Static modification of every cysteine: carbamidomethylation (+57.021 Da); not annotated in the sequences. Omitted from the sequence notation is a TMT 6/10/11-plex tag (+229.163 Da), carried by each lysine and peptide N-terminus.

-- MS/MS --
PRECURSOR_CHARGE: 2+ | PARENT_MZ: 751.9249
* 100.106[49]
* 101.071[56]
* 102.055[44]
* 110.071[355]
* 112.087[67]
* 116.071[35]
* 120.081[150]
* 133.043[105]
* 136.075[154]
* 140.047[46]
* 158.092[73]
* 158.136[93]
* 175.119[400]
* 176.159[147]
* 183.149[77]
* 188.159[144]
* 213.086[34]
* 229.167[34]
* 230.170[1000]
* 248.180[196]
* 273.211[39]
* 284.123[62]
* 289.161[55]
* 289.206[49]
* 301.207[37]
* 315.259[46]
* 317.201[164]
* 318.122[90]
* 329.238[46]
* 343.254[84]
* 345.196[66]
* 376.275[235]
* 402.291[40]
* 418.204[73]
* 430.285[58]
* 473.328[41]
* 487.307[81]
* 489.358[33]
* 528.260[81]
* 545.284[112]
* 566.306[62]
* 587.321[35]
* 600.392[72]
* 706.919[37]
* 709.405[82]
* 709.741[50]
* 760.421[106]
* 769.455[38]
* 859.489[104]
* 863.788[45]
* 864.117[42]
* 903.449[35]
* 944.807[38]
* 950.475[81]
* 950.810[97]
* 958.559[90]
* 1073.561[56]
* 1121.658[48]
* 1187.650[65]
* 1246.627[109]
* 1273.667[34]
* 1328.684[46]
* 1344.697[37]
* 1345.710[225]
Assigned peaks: 175.12 -> y1; 545.28 -> y4; 903.45 -> y7; 1073.56 -> y9; 317.20 -> b1; 430.29 -> b2; 487.31 -> b3; 600.39 -> b4; 760.42 -> b5; 859.49 -> b6; 958.56 -> b7; 158.09 -> y1-NH3; 318.12 -> y2-NH3; 528.26 -> y4-NH3; 289.21 -> a1; 402.29 -> a2; 112.09 -> immonium R-NH3; 133.04 -> immonium C(cam); 230.17 -> whole tag
Potential peptides:
  SLGLCVVPICR	almost certain
PTMs: only the fixed ones; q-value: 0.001; Source protein: EGF-like domain-containing protein (NEMVEDRAFT_v1g24372, A7SBY7); Location: 21-31; Organism: Nematostella vectensis; Neutral mass: 1501.835 Da; Specificity: one end was not made by the enzyme; Order taken from the database: P8-C10

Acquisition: Sample source (organism): Nematostella vectensis. Conditions of this sample: material: decellularized mesoglea (extracellular matrix). The digestion used trypsin. Data were collected on Q Exactive.